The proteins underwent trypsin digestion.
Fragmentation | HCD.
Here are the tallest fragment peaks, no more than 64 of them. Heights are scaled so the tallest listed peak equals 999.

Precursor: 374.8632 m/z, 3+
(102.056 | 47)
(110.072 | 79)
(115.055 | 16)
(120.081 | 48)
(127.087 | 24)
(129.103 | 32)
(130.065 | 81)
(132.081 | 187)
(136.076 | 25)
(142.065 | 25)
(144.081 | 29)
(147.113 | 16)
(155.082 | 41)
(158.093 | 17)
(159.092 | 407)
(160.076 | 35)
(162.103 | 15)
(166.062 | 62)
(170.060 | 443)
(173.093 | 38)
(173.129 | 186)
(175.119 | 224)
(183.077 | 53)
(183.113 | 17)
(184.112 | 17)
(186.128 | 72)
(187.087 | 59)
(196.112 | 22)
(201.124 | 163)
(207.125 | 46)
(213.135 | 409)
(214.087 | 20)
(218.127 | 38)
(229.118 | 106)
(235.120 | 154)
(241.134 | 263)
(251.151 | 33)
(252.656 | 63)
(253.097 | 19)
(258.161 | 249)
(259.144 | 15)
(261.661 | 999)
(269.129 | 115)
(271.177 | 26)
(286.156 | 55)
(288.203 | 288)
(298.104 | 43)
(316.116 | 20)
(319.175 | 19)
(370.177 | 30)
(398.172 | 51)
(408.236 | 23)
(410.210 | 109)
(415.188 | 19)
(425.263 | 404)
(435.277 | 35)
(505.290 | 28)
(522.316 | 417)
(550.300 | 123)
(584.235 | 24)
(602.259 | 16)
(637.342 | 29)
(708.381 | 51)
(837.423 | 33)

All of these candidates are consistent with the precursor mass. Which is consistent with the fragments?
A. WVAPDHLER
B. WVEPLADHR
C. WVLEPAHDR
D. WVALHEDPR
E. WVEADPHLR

Answer: E

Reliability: 99%
Ion assignments: 261.661: y4(2+); 522.316: y4; 213.135: y3(2+); 159.092: imm(W); 425.263: y3; 288.203: y2; 258.161: a2; 175.119: y1; 201.124: int(VE-28); 235.120: int(PH); 410.210: y7-18(2+); 229.118: int(VE); 110.072: imm(H); 286.156: b2; 708.381: y6; 102.056: imm(E); 207.125: int(PH-28); 298.104: int(EAD-18); 251.151: int(HL); 837.423: y7; 637.342: y5; 505.290: y4-17; 271.177: y2-17; 408.236: y3-17; 316.116: int(EAD); 319.175: y5(2+); 158.093: y1-17